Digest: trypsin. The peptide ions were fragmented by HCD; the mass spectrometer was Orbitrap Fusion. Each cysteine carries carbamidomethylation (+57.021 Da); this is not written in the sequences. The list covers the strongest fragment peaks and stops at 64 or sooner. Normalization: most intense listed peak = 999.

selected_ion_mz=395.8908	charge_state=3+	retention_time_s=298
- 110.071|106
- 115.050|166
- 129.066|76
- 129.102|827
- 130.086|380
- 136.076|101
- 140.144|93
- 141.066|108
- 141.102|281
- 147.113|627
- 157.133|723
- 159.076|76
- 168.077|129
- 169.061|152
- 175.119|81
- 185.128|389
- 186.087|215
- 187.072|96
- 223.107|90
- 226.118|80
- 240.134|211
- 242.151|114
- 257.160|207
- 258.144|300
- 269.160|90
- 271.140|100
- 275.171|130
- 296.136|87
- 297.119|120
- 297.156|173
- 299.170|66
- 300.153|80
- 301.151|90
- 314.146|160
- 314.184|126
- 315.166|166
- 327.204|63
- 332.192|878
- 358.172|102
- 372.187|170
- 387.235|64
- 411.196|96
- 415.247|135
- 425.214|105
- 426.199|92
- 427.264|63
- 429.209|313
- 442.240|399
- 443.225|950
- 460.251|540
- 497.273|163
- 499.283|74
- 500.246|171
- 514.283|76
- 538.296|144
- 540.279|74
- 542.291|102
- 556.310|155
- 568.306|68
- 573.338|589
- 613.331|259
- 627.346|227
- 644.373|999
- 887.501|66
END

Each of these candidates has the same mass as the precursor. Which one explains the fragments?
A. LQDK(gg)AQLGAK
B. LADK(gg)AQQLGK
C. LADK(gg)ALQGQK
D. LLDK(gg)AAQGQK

(C)

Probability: 0.99
Fragment annotation: [(129.102, "y1-H2O"), (130.086, "y1-NH3"), (147.113, "y1"), (157.133, "a2"), (159.076, "internal AD-CO"), (185.128, "b2"), (186.087, "internal QG"), (187.072, "internal AD"), (242.151, "internal LQ"), (257.160, "y2-H2O"), (258.144, "y2-NH3"), (275.171, "y2"), (299.170, "internal LQG"), (300.153, "b3"), (314.146, "internal QGQ"), (314.184, "y3-H2O"), (315.166, "y3-NH3"), (332.192, "y3"), (358.172, "internal DK(gg)"), (427.264, "internal K(gg)AL"), (429.209, "internal ADK(gg)"), (442.240, "y4-H2O"), (443.225, "y4-NH3"), (460.251, "y4"), (500.246, "internal ADK(gg)A"), (542.291, "b4"), (556.310, "y5-NH3"), (573.338, "y5"), (613.331, "b5"), (627.346, "y6-NH3"), (644.373, "y6")]